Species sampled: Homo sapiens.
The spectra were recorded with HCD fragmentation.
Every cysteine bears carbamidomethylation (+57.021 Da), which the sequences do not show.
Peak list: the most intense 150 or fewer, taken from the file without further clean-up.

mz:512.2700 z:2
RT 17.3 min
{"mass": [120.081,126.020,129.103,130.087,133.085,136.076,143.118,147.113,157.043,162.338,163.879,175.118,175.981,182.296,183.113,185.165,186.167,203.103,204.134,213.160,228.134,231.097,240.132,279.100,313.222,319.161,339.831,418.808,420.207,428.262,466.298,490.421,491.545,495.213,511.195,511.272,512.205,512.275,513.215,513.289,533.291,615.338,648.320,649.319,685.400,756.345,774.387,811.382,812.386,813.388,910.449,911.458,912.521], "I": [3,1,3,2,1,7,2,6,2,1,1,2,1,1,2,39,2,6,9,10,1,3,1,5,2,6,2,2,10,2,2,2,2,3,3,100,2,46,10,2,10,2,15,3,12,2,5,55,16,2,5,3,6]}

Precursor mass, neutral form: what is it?
The m/z less the proton mass (1.00728), all multiplied by 2, is 1022.525 Da.

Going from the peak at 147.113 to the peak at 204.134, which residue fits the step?
The interval measures 57.021 and matches glycine (G), residue mass 57.021.

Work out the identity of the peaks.
y1 (147.113), y2 (204.134), y3 (319.161), y4 (420.207), y5 (533.291), y6 (648.320), y7 (811.382), y8 (910.449), b2 (213.160), y1-H2O (129.103), y1-NH3 (130.087), a2 (185.165), internal YD (279.100), Y immonium (136.076), a2 iso1 (186.167), y6 iso1 (649.319), y7 iso1 (812.386), y7 iso2 (813.388), y8 iso1 (911.458)

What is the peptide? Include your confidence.
1. LVYDITN[Deamidated]GK (confidence 0.99)